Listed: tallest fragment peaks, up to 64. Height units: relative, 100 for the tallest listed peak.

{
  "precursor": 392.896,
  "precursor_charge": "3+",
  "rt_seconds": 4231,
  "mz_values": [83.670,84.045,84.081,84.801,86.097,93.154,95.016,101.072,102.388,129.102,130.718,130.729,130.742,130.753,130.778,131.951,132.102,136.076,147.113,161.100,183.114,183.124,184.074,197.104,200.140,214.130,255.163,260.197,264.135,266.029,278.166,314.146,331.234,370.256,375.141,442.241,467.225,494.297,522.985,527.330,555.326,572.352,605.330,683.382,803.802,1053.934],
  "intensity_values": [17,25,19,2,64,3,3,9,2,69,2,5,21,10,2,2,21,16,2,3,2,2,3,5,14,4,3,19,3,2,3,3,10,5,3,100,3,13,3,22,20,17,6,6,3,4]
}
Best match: GRLDLQYAKL (firm)
Molecular formula: C53H89N15O15
Calculated mass: 1175.6663 Da
Share of listed intensity explained: 65%
Backbone bonds with an ion: 7 of 9
Organism: Homo sapiens
Fragment matches: immonium Q-NH3 84.045, immonium K-NH3 84.081, immonium L/I 86.097, immonium Q 101.072, y1 132.102, immonium Y 136.076, b2-NH3 197.104, int(AK) 200.140, b2 214.130, y2 260.197, b5^2+ 278.166, y3 331.234, b4 442.241, y4 494.297, a5 527.330, b5 555.326, y5-NH3 605.330, b6 683.382

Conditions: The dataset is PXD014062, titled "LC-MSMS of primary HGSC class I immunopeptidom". Sample: Homo sapiens. Conditions of this sample: material: ovarian tumor tissue; clinical group: high-grade serous ovarian carcinoma; extract: MHC class I immunoprecipitated peptides (W6/32). Take into account that no protease digestion was applied to these peptides. For these measurements the instrument was Q Exactive HF.